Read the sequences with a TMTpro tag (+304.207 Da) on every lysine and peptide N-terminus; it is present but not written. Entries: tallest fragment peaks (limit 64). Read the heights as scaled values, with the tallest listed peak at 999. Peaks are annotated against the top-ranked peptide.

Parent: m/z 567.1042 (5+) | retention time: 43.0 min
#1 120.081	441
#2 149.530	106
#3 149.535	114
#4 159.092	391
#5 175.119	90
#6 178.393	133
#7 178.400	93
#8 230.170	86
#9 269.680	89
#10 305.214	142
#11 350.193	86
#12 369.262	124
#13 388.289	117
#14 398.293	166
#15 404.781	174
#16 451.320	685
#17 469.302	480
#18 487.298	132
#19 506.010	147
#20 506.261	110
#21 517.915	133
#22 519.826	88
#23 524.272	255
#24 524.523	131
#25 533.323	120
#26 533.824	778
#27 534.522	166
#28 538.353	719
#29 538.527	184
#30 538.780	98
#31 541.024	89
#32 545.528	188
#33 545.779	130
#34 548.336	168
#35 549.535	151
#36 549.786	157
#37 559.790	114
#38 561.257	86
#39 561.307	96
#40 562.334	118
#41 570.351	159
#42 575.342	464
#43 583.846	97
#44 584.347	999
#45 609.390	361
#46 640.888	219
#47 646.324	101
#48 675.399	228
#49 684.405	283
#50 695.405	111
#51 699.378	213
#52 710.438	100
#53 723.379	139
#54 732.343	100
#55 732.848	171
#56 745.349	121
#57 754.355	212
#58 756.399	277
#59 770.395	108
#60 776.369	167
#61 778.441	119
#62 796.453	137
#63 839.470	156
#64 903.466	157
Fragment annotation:
  159.092 imm. W
  269.680 y2(2+)
  305.214 tag ion
  369.262 b1(2+)
  404.781 b2(2+)
  451.320 y1
  469.302 b3(2+)
  533.824 b4(2+)
  538.353 y2
  575.342 b5-H2O(2+)
  584.347 b5(2+)
  609.390 y3
  640.888 b6(2+)
  675.399 b7-H2O(2+)
  684.405 b7(2+)
  710.438 y4
  732.848 y10(2+)
  776.369 y11(2+)
What it could be:
  KAEETISWLDSNTTASK + a calcium ion in place of two protons (+37.947 Da) (site open) | 0.90
Protein match: Heat shock protein SSA1 (SSA1, P10591); Protein positions: 568-584; Precursor neutral mass: 2830.485 Da

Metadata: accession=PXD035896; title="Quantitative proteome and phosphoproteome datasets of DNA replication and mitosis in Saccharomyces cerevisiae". Sample source (organism): Saccharomyces cerevisiae. Sample details: strain: W303; material: cells; genotype: wild type; medium: YEPD (yeast extract, peptone, glucose); method: TMT isobaric labelling. Protein cleavage by trypsin. Fragmentation method: HCD.